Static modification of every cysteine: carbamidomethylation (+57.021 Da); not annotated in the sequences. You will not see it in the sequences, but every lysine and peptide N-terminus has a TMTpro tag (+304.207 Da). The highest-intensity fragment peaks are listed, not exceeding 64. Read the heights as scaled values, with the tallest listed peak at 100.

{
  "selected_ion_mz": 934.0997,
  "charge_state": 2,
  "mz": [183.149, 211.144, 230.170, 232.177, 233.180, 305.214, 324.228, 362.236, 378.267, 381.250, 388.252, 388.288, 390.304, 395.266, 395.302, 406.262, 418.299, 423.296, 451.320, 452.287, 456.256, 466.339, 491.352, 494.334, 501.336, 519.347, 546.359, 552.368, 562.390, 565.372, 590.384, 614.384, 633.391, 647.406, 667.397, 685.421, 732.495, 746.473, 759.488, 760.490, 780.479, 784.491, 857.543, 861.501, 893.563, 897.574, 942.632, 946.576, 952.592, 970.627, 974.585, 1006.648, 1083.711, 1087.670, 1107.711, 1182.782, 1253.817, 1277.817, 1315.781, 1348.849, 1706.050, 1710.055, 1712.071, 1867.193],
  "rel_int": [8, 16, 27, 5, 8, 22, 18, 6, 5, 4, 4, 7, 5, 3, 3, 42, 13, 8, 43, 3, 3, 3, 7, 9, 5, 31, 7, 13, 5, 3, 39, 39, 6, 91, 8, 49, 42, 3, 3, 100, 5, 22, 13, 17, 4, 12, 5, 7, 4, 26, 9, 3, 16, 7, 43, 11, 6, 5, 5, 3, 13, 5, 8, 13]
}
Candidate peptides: {"TLAGLPLLVAYK": "99%"}
Modifications: only the fixed ones; Elemental formula: C77[13C]14H153N15[15N]4O21; Monoisotopic mass: 1866.1840 Da; Share of listed intensity explained: 78%; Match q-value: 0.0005; From protein: Eukaryotic translation initiation factor 5B (EIF5B, O60841); Organism: Homo sapiens; Precursor neutral mass: 1866.185 Da; Residues the ladder does not order: none
Peak labels:
y1+	451.320
y2+	614.384
y3+	685.421
y4+	784.491
y5+	897.574
y7+	1107.711
y9+	1277.817
y10+	1348.849
b1+	406.262
b2+	519.347
b3+	590.384
b4+	647.406
b5+	760.490
b6+	857.543
b7+	970.627
b8+	1083.711
b9+	1182.782
b10+	1253.817
b2-H2O+	501.336
a1+	378.267
a2+	491.352
a3+	562.390
a5+	732.495
a7+	942.632
p+	1867.193
internal LP-CO	183.149
internal LP	211.144
internal LPL	324.228
internal GLPL	381.250
internal PLLV	423.296
internal PLLVA	494.334
tag ion	305.214

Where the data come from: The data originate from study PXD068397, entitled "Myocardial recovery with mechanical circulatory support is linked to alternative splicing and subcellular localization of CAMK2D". Sample organism: Homo sapiens. The study seeks molecular signatures of myocardial recovery (reverse remodeling) after left ventricular assist device support in heart failure. Paired pre- and post-LVAD myocardial samples from responders and non-responders, plus non-failing control hearts, were profiled by RNA-seq and TMT proteomics and phosphoproteomics, with follow-up in rodent cardiomyocytes and engineered heart tissues. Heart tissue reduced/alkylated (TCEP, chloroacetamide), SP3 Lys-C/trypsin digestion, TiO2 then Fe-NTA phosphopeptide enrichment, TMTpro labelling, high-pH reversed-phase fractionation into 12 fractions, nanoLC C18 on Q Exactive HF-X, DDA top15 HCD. Digestion of the proteins employed trypsin. Acquired on Q Exactive HF-X. Fragment peaks have been charge-reduced to 1+ wherever their charge could be determined.